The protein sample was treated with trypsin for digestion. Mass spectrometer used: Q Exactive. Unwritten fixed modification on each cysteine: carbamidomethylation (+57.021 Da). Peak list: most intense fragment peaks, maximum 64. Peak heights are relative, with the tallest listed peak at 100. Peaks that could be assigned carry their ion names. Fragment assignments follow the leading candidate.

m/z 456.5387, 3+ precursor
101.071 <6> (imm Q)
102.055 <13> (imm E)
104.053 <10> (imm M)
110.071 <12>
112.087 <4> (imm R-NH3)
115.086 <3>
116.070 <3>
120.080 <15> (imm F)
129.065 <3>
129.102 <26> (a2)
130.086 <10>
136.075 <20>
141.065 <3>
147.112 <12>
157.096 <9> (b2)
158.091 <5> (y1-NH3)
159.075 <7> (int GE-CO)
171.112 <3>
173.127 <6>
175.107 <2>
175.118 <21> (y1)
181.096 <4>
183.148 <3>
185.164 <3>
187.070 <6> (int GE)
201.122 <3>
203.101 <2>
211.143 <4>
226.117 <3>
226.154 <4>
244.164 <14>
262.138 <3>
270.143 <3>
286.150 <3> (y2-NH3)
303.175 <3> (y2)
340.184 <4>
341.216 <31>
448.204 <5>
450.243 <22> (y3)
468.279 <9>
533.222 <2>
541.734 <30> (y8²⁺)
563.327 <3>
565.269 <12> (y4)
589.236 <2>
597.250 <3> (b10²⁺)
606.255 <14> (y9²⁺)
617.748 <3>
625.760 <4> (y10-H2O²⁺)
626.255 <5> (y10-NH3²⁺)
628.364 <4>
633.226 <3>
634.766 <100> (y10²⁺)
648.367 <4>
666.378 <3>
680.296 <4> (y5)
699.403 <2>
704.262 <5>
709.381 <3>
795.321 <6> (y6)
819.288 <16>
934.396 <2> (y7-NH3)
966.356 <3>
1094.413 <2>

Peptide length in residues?
Peptide length = 11 residues.

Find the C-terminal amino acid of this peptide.
Arginine, written R.

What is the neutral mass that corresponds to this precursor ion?
Subtract 1.00728 from the m/z and multiply the result by 3: 1366.594 Da.

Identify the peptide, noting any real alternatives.
- VGEMRDDDFQR, 99%
Probable co-eluting peptide: KPLEPTASSLPPK (3+, m/z 455.60): 147.112 (y1), 226.154 (b2), 244.164 (y2), 341.216 (y3), 468.279 (b4), 628.364 (y6), 666.378 (b6), 699.403 (y7)